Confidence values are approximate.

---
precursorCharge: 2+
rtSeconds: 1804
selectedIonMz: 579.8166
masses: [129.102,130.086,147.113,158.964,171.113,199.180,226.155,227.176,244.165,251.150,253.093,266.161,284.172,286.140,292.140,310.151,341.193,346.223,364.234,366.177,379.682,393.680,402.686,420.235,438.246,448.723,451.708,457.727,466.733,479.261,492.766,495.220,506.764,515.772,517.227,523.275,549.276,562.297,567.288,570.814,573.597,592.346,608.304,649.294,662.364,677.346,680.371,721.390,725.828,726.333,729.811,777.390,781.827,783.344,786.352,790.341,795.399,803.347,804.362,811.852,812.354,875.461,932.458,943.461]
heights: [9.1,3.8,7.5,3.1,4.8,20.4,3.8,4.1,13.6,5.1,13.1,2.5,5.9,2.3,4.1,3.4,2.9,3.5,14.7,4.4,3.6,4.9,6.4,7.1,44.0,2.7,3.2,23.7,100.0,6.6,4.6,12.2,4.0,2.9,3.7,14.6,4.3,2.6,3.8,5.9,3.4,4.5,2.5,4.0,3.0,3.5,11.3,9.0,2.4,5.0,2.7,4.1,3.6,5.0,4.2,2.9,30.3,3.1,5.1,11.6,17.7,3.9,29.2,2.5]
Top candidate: IIHDLEPGHK (very high, 99%)
Modified residues: none
Theoretical neutral mass: 1157.6193 Da
Explained intensity: 74%
Backbone bonds with an ion: 9 of 9
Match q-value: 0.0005
Precursor neutral mass: 1157.619 Da
What each peak is:
466.733: y8++
438.246: y4
795.399: y7
932.458: y8
457.727: y8-H2O++
199.180: a2
364.234: b3
523.275: y9++
253.093: int. HD
495.220: int. HDLE
680.371: y6
129.102: y1-H2O
721.390: b6
147.113: y1
420.235: y4-H2O
479.261: b4
570.814: precursor-H2O++
284.172: y2
251.150: int. IH
592.346: b5
366.177: int. IHD
549.276: y5-H2O
777.390: y7-H2O
227.176: b2
292.140: int. PGH
506.764: b9++
875.461: b8
130.086: y1-NH3
567.288: y5
346.223: b3-H2O
662.364: y6-H2O
341.193: y3
266.161: y2-H2O

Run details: The sample: organism: Lactiplantibacillus plantarum; strain: PCM 2675; material: extracellular vesicles; medium: MRS agar. Proteolytic enzyme: trypsin. What were the spectra measured on? Q Exactive HF.